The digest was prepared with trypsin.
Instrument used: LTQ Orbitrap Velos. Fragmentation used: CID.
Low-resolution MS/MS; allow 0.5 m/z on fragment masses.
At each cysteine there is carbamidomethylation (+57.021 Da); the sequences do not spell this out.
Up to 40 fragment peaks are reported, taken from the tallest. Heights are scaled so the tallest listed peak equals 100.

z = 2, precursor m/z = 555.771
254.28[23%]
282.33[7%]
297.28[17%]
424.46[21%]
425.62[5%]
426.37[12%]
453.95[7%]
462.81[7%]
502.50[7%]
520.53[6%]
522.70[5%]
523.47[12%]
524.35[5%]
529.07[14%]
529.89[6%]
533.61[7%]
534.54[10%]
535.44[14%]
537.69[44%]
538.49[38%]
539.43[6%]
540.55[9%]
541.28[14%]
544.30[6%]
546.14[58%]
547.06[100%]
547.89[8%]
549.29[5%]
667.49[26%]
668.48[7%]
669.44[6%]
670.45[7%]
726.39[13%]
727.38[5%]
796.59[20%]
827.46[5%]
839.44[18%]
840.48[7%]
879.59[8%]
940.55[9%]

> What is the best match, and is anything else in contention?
{"EGQEDQGLTK[+6.0201]": "very strong, 99%"}

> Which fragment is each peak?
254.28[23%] y2+
282.33[7%] ?
297.28[17%] b3-H2O+
424.46[21%] y4+
425.62[5%] y4+ 13C
426.37[12%] b4-H2O+
453.95[7%] ?
462.81[7%] y8++
502.50[7%] ?
520.53[6%] ?
522.70[5%] ?
523.47[12%] ?
524.35[5%] ?
529.07[14%] ?
529.89[6%] ?
533.61[7%] ?
534.54[10%] y5-H2O+
535.44[14%] y5-NH3+
537.69[44%] ?
538.49[38%] ?
539.43[6%] ?
540.55[9%] ?
541.28[14%] b5-H2O+
544.30[6%] ?
546.14[58%] ?
547.06[100%] prec-H2O++
547.89[8%] ?
549.29[5%] ?
667.49[26%] y6+
668.48[7%] y6+ 13C
669.44[6%] ?
670.45[7%] b6-NH3+
726.39[13%] b7-H2O+
727.38[5%] ?
796.59[20%] y7+
827.46[5%] ?
839.44[18%] b8-H2O+
840.48[7%] ?
879.59[8%] ?
940.55[9%] b9-H2O+

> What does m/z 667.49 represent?
Peak m/z 667.49 -> y6+: the last 6 residues (DQGLTK), charge 1+.